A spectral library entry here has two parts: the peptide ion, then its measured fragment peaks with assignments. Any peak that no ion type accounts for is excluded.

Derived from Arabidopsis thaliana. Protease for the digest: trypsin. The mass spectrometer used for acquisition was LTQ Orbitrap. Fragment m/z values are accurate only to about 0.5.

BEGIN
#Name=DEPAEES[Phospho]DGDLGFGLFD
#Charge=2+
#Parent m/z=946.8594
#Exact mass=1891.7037
MZ=281.09; int=7; ann=y2
MZ=450.90; int=12; ann=y4
MZ=542.15; int=22; ann=b5
MZ=543.26; int=7; ann=b5+i
MZ=655.15; int=65; ann=y6
MZ=656.19; int=7; ann=y6+i
MZ=671.34; int=29; ann=b6
MZ=740.14; int=7; ann=b7-98
MZ=768.34; int=20; ann=y7
MZ=897.72; int=70; ann=precursor-98^2
MZ=1027.13; int=13; ann=b10-98
MZ=1125.20; int=25; ann=b10
MZ=1126.21; int=9; ann=b10+i
MZ=1140.27; int=27; ann=b11-98
MZ=1222.39; int=22; ann=y11
MZ=1238.21; int=100; ann=b11
MZ=1239.23; int=92; ann=b11+i
MZ=1295.29; int=10; ann=b12
MZ=1442.36; int=55; ann=b13
MZ=1443.36; int=42; ann=b13+i
MZ=1481.25; int=10; ann=b14-18
MZ=1499.25; int=16; ann=b14
MZ=1594.43; int=7; ann=b15-18
MZ=1612.40; int=37; ann=b15
MZ=1613.49; int=35; ann=b15+i
END
Reliability: 0.99

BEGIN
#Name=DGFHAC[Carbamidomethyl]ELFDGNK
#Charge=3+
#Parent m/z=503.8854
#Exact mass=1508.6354
MZ=318.25; int=9; ann=y3
MZ=347.18; int=8; ann=y6^2
MZ=409.35; int=25; ann=b7^2
MZ=415.07; int=28; ann=y4-18
MZ=416.07; int=8; ann=y4-18+i
MZ=433.28; int=40; ann=y4
MZ=434.37; int=6; ann=y4+i
MZ=456.62; int=17; ann=b8-18^2
MZ=465.83; int=88; ann=b8^2 or y12^3
MZ=539.22; int=14; ann=b9^2
MZ=580.28; int=100; ann=y5
MZ=581.32; int=17; ann=y5+i
MZ=693.25; int=9; ann=y6
MZ=694.33; int=3; ann=y6+i
MZ=817.24; int=24; ann=b7
MZ=818.32; int=8; ann=b7+i
MZ=822.54; int=3; ann=y7
MZ=930.37; int=20; ann=b8
MZ=931.31; int=6; ann=b8+i
END
Reliability: 0.99

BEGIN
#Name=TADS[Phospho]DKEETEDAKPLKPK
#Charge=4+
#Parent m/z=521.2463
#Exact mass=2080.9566
MZ=173.15; int=5; ann=b2
MZ=391.43; int=18; ann=y7^2
MZ=497.04; int=29; ann=precursor-98^4
MZ=582.44; int=11; ann=y5
MZ=583.49; int=3; ann=y5+i
MZ=599.01; int=41; ann=y15^3
MZ=602.41; int=7; ann=b11-98^2
MZ=605.01; int=100; ann=y16-98^3
MZ=628.74; int=10; ann=y11^2
MZ=637.51; int=47; ann=y16^3
MZ=638.21; int=11; ann=b12-98^2
MZ=651.25; int=12; ann=b11^2
MZ=661.24; int=17; ann=y17^3
MZ=692.91; int=4; ann=y12^2
END
Reliability: 0.85
Could also be: T[Phospho]ADSDKEETEDAKPLKPK - 0.10

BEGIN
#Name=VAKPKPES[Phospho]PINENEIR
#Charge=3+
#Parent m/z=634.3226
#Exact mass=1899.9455
MZ=288.23; int=5; ann=y2
MZ=410.45; int=7; ann=b8-98^2
MZ=492.89; int=13; ann=y8^2
MZ=515.59; int=3; ann=b10-98^2
MZ=531.35; int=4; ann=y4
MZ=577.85; int=11; ann=y14^3
MZ=601.85; int=100; ann=precursor-98^3
MZ=660.37; int=3; ann=y5
MZ=685.93; int=2; ann=b12^2
MZ=689.58; int=12; ann=y11^2
MZ=750.46; int=2; ann=b7
MZ=753.19; int=34; ann=y12^2 or y13-98^2
MZ=758.39; int=4; ann=b14-98^2
MZ=774.43; int=14; ann=y6
MZ=775.49; int=3; ann=y6+i
MZ=802.13; int=58; ann=y13^2
MZ=807.59; int=6; ann=b14^2
MZ=819.55; int=6; ann=b8-98
MZ=820.53; int=2; ann=b8-98+i
MZ=866.28; int=8; ann=y14^2
MZ=984.50; int=6; ann=y8
MZ=985.63; int=3; ann=y8+i
END
Reliability: 0.99